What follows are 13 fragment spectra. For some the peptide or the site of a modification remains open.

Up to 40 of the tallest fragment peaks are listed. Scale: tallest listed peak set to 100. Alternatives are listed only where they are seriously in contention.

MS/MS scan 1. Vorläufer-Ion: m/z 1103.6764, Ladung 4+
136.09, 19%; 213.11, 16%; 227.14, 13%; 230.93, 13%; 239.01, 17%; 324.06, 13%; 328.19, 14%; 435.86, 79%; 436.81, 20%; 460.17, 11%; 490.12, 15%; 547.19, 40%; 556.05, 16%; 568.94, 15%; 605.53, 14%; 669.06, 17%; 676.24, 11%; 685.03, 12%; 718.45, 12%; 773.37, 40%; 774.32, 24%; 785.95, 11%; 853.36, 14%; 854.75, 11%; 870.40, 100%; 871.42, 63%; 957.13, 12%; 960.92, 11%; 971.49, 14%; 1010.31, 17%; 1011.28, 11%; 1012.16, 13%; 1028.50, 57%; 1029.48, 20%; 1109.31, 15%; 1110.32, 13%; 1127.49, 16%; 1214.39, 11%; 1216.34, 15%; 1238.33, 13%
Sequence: not identified

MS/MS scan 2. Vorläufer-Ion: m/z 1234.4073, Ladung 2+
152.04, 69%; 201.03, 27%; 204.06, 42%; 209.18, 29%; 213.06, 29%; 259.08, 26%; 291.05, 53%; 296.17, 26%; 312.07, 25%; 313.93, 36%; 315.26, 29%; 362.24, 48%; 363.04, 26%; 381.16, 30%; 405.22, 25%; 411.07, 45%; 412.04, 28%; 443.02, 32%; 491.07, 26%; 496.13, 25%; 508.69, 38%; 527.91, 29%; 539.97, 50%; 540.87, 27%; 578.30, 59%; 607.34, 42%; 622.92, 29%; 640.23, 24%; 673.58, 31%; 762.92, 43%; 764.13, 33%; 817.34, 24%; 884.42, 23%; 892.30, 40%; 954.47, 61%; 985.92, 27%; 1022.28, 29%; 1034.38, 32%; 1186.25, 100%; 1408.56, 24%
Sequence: unidentified

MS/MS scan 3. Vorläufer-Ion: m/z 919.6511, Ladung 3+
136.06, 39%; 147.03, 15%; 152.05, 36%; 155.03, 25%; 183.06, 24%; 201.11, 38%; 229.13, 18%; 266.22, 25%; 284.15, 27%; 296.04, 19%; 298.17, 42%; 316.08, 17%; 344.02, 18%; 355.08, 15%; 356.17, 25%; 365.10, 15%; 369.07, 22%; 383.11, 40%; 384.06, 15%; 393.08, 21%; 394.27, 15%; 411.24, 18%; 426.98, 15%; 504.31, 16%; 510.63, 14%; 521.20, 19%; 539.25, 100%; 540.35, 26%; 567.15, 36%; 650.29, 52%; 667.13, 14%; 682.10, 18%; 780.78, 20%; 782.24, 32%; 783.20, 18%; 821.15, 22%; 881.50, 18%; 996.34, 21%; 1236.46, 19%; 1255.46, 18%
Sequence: none found

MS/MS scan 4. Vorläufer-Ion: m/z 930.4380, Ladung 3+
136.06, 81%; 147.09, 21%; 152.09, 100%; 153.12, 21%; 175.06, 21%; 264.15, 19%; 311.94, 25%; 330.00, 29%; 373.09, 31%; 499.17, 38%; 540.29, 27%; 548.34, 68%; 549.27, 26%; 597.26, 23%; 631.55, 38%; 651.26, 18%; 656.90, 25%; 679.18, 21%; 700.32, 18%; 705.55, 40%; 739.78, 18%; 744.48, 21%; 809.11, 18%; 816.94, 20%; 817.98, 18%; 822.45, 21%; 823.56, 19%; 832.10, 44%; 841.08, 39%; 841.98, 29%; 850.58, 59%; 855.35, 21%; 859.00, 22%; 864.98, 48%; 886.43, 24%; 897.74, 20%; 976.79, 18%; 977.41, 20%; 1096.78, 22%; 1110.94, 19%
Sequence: unknown

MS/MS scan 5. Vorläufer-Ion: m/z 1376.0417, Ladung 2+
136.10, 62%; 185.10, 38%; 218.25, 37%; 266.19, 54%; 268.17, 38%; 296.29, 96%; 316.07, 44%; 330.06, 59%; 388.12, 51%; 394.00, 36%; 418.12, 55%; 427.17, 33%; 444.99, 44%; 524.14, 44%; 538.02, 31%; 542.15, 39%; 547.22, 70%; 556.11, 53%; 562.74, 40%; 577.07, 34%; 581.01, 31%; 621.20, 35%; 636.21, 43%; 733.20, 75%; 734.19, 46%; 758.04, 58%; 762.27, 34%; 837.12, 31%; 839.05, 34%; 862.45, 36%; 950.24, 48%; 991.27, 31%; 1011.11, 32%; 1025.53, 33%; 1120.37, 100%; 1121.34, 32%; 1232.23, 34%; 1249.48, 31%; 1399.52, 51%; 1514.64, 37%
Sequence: unassigned

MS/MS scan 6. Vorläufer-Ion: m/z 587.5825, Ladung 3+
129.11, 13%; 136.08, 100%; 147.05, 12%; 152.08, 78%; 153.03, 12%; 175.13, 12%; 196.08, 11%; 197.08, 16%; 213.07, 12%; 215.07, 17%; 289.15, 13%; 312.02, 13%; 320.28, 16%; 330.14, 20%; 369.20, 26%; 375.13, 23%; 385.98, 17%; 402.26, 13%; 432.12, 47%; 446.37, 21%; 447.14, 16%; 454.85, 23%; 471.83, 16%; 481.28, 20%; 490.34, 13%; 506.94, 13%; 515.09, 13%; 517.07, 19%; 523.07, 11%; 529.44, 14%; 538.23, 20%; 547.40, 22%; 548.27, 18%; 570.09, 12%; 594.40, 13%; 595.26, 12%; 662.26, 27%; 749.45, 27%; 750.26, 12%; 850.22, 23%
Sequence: GS[Phospho]PSGGSTAETSDTASIR (65%); alternatively GSPS[Phospho]GGSTAETSDTASIR (20%)
Annotation under the best match:
129.11, 13% none; 136.08, 100% none; 147.05, 12% none; 152.08, 78% none; 153.03, 12% none; 175.13, 12% y1; 196.08, 11% none; 197.08, 16% a2; 213.07, 12% none; 215.07, 17% none; 289.15, 13% none; 312.02, 13% none; 320.28, 16% none; 330.14, 20% none; 369.20, 26% none; 375.13, 23% y3; 385.98, 17% none; 402.26, 13% none; 432.12, 47% none; 446.37, 21% y4; 447.14, 16% none; 454.85, 23% none; 471.83, 16% none; 481.28, 20% none; 490.34, 13% y9 2+; 506.94, 13% b11 2+; 515.09, 13% none; 517.07, 19% none; 523.07, 11% b6; 529.44, 14% none; 538.23, 20% none; 547.40, 22% y5; 548.27, 18% none; 570.09, 12% none; 594.40, 13% none; 595.26, 12% none; 662.26, 27% y6; 749.45, 27% y7; 750.26, 12% y7 iso1; 850.22, 23% y8

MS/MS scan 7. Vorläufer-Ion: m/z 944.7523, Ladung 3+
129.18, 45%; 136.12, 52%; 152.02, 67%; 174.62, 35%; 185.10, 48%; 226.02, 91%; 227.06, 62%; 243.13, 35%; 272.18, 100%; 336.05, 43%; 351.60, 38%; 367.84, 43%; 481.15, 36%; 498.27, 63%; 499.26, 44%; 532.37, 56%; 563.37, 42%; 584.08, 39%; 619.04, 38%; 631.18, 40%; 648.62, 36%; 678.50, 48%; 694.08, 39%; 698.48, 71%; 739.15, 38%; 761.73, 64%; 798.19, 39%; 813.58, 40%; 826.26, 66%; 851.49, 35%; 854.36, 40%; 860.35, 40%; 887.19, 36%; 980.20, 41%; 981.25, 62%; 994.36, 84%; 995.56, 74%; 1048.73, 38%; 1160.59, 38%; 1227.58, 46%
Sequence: unassigned

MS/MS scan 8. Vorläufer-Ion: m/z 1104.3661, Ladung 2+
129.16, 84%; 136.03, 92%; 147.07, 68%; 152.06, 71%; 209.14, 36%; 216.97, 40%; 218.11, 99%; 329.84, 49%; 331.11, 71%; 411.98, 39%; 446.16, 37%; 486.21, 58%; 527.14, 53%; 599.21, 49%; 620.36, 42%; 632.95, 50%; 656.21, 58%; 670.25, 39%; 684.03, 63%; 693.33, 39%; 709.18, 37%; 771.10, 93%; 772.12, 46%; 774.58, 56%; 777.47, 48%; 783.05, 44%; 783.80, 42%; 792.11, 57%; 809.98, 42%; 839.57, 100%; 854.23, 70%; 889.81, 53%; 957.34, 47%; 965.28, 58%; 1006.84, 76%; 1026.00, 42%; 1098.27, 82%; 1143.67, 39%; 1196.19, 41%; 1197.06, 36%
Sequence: GRES[Phospho]DEDTEDAS[Phospho]ET[Phospho]DLAK (35%); alternatively GRES[Phospho]DEDT[Phospho]EDASET[Phospho]DLAK (30%); alternatively GRES[Phospho]DEDT[Phospho]EDAS[Phospho]ETDLAK (25%)
Annotation under the best match:
129.16, 84% y1-H2O; 136.03, 92% none; 147.07, 68% y1; 152.06, 71% none; 209.14, 36% none; 216.97, 40% none; 218.11, 99% y2; 329.84, 49% none; 331.11, 71% y3; 411.98, 39% b4-H3PO4; 446.16, 37% y4; 486.21, 58% none; 527.14, 53% b5-H3PO4; 599.21, 49% none; 620.36, 42% none; 632.95, 50% none; 656.21, 58% b6-H3PO4; 670.25, 39% y11 2+; 684.03, 63% none; 693.33, 39% none; 709.18, 37% none; 771.10, 93% b7-H3PO4; 772.12, 46% b7-H3PO4 iso1; 774.58, 56% none; 777.47, 48% none; 783.05, 44% none; 783.80, 42% none; 792.11, 57% none; 809.98, 42% none; 839.57, 100% none; 854.23, 70% none; 889.81, 53% none; 957.34, 47% none; 965.28, 58% none; 1006.84, 76% none; 1026.00, 42% none; 1098.27, 82% none; 1143.67, 39% none; 1196.19, 41% none; 1197.06, 36% none

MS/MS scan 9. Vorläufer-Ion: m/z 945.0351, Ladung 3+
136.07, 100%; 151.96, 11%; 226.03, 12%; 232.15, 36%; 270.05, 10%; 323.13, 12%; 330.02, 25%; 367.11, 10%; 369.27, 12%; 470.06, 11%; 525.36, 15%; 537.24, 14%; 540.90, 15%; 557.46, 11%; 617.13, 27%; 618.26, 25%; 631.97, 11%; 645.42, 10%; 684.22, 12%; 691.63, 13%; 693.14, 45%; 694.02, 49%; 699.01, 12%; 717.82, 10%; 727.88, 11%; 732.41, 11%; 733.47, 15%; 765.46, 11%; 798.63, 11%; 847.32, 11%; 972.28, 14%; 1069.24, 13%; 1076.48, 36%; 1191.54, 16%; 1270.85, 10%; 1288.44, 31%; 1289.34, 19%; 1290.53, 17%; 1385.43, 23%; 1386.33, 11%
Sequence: no confident match

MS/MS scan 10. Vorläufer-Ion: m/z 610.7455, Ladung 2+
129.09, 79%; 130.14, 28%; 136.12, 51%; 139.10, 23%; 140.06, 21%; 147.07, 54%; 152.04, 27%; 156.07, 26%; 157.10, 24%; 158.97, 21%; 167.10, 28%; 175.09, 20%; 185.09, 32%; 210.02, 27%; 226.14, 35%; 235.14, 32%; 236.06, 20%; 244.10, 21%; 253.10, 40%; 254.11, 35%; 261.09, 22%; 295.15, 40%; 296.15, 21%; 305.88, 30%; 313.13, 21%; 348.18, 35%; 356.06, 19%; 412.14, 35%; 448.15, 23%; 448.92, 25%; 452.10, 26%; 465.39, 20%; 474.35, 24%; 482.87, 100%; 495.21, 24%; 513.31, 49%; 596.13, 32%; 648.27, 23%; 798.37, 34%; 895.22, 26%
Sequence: ASS[Phospho]PSDTFSNK (95%)
Elemental formula: C47H74N13O23P
Calculated mass: 1219.4758 Da
Bond coverage: 9 of 10
Annotation:
129.09, 79% y1-H2O; 130.14, 28% none; 136.12, 51% none; 139.10, 23% none; 140.06, 21% none; 147.07, 54% y1; 152.04, 27% none; 156.07, 26% none; 157.10, 24% none; 158.97, 21% b2; 167.10, 28% none; 175.09, 20% none; 185.09, 32% none; 210.02, 27% none; 226.14, 35% none; 235.14, 32% none; 236.06, 20% none; 244.10, 21% y2-NH3; 253.10, 40% none; 254.11, 35% none; 261.09, 22% y2; 295.15, 40% none; 296.15, 21% none; 305.88, 30% none; 313.13, 21% none; 348.18, 35% y3; 356.06, 19% y6 2+; 412.14, 35% b5-H3PO4; 448.15, 23% y8 2+; 448.92, 25% none; 452.10, 26% none; 465.39, 20% none; 474.35, 24% none; 482.87, 100% y9-H3PO4 2+; 495.21, 24% y4; 513.31, 49% none; 596.13, 32% y5; 648.27, 23% none; 798.37, 34% y7; 895.22, 26% none

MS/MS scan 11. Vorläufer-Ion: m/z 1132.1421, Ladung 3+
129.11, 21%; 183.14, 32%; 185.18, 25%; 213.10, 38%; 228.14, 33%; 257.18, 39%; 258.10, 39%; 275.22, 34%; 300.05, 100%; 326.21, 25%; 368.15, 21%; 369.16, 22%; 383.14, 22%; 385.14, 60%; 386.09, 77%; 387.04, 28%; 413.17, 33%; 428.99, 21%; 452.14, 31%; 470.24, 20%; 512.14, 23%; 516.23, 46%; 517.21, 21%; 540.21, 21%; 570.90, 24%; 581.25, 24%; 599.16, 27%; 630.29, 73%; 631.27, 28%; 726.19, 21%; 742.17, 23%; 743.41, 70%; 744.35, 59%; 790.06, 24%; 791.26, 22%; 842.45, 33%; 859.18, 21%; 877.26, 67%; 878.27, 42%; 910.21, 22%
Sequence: none found

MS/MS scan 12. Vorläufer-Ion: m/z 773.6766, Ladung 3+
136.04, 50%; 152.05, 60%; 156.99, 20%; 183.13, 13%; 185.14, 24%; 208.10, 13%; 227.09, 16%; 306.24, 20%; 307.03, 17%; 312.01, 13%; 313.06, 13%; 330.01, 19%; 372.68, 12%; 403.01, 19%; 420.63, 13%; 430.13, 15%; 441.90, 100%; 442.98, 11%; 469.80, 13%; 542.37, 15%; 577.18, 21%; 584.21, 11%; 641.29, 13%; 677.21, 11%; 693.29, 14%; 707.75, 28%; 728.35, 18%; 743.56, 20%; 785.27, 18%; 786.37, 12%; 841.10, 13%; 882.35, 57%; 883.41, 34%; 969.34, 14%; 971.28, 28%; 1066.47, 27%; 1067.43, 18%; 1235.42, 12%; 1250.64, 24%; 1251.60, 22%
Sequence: SRS[Phospho]PS[Phospho]PSPLPSPSPGSGPSAGPR (40%); alternatively SRS[Phospho]PSPS[Phospho]PLPSPSPGSGPSAGPR (35%); alternatively SRSPS[Phospho]PS[Phospho]PLPSPSPGSGPSAGPR (10%); alternatively other (15%)
Annotation under the best match:
136.04, 50% none; 152.05, 60% none; 156.99, 20% y1-H2O or b3-H3PO4 2+; 183.13, 13% none; 185.14, 24% none; 208.10, 13% none; 227.09, 16% b2-NH3; 306.24, 20% none; 307.03, 17% none; 312.01, 13% none; 313.06, 13% b3-H3PO4; 330.01, 19% none; 372.68, 12% none; 403.01, 19% none; 420.63, 13% none; 430.13, 15% b7 2+ or b8-H3PO4 2+; 441.90, 100% y10 2+; 442.98, 11% none; 469.80, 13% none; 542.37, 15% none; 577.18, 21% b5-H3PO4 or y13 2+; 584.21, 11% y6; 641.29, 13% y7; 677.21, 11% none; 693.29, 14% none; 707.75, 28% none; 728.35, 18% y8; 743.56, 20% none; 785.27, 18% y9; 786.37, 12% none; 841.10, 13% b7-H2O; 882.35, 57% y10; 883.41, 34% y10 iso1; 969.34, 14% y11; 971.28, 28% b9-H3PO4; 1066.47, 27% y12; 1067.43, 18% y12 iso1; 1235.42, 12% b11-H2O; 1250.64, 24% y14; 1251.60, 22% y14 iso1

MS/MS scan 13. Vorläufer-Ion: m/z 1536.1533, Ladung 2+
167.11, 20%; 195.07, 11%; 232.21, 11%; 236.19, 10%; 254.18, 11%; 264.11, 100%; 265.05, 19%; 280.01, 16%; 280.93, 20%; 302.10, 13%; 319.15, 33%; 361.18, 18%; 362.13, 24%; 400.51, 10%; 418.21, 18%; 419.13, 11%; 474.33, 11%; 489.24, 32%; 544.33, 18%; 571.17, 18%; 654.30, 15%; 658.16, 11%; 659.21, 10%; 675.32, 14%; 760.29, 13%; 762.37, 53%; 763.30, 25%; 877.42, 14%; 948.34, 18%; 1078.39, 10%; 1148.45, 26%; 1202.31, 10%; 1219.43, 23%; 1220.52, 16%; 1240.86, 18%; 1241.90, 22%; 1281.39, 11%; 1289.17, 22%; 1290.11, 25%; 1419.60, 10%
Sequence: LDS[Phospho]PPPS[Phospho]PITEASEAAEAAEADSWAVSGR (40%); alternatively LDS[Phospho]PPPSPITEAS[Phospho]EAAEAAEADSWAVSGR (25%); alternatively LDSPPPS[Phospho]PITEAS[Phospho]EAAEAAEADSWAVSGR (20%); alternatively LDS[Phospho]PPPSPIT[Phospho]EASEAAEAAEADSWAVSGR (10%)
Annotation under the best match:
167.11, 20% none; 195.07, 11% none; 232.21, 11% y2; 236.19, 10% none; 254.18, 11% none; 264.11, 100% none; 265.05, 19% none; 280.01, 16% none; 280.93, 20% none; 302.10, 13% y3-NH3; 319.15, 33% y3; 361.18, 18% none; 362.13, 24% none; 400.51, 10% none; 418.21, 18% y4; 419.13, 11% none; 474.33, 11% none; 489.24, 32% y5; 544.33, 18% none; 571.17, 18% none; 654.30, 15% none; 658.16, 11% none; 659.21, 10% none; 675.32, 14% y6; 760.29, 13% none; 762.37, 53% y7; 763.30, 25% y7 iso1; 877.42, 14% y8; 948.34, 18% y9; 1078.39, 10% none; 1148.45, 26% y11; 1202.31, 10% none; 1219.43, 23% y12; 1220.52, 16% y12 iso1; 1240.86, 18% none; 1241.90, 22% none; 1281.39, 11% none; 1289.17, 22% none; 1290.11, 25% none; 1419.60, 10% y14

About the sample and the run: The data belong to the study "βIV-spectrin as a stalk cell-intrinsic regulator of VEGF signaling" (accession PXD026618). Sample species: Mus musculus. The study asks how the cytoskeletal protein betaIV-spectrin regulates sprouting angiogenesis and VEGF receptor 2 signaling. Proteomes and phosphoproteomes of control and betaIV-spectrin knockdown (shRNA) mouse embryonic endothelial cells were compared by label-free LC-MS/MS. Data were collected on Orbitrap Fusion Lumos. Expect fragment mass errors of up to 0.5 m/z.